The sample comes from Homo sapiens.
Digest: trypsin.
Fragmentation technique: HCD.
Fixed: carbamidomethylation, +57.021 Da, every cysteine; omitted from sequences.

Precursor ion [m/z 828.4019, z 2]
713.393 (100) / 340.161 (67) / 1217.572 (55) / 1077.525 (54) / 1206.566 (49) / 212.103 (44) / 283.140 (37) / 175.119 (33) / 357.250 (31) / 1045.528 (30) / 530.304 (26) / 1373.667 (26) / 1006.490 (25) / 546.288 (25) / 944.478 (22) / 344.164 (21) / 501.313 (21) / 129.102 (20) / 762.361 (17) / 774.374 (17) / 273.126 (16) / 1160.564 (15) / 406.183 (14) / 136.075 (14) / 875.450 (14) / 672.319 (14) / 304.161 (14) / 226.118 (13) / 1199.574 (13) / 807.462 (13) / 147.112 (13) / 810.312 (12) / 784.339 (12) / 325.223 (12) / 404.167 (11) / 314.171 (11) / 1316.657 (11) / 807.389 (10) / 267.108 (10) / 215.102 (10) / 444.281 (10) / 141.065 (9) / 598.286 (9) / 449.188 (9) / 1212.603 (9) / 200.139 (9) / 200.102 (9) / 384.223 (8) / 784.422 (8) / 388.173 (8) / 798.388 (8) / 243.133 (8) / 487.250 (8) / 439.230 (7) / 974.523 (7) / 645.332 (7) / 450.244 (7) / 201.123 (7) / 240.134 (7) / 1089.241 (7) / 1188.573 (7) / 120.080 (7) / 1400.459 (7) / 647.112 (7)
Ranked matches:
- [Carbamyl]-PAAGVGDTGIEDANAVR, probability 99%
Formula: C67H110N22O27 | Theoretical neutral mass: 1654.7911 Da | Bond coverage: 12 of 16 | Source protein: Sialic acid-binding Ig-like lectin 9 (SIGLEC9, Q9Y336) | Residues: 380-396 | Precursor neutral mass: 1654.789 Da | Stretches of unproven order: G9-I10, A13-V16
Annotated peaks: 340.161 -> b4; 1217.572 -> y12; 212.103 -> b2; 283.140 -> b3; 175.119 -> y1; 1045.528 -> y10; 530.304 -> y5; 1373.667 -> y14; 944.478 -> y9; 774.374 -> y7; 1160.564 -> y11; 1199.574 -> y12-H2O; 141.065 -> b1; 200.102 -> int(AAG); 439.230 -> b5; 645.332 -> y6